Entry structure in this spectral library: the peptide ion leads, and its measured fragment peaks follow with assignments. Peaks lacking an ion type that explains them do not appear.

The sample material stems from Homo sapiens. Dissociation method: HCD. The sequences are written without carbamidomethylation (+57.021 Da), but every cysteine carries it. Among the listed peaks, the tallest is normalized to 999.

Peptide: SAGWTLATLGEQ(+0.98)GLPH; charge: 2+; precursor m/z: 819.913
110.072;257 (immonium H)
156.077;284 (y1)
159.092;486 (immonium W)
235.121;548 (y2-H2O)
253.131;999 (y2)
423.239;84 (y4)
485.220;101 (b5-H2O)
503.226;96 (b5)
552.286;249 (y5)
598.295;343 (b6-H2O)
669.334;141 (b7-H2O)
687.342;75 (b7)
738.340;683 (y7)
770.384;96 (b8-H2O)
851.429;281 (y8)
952.479;496 (y9)
1023.508;490 (y10)
1136.606;125 (y11)
1237.646;333 (y12)
Reliability: very strong, 99%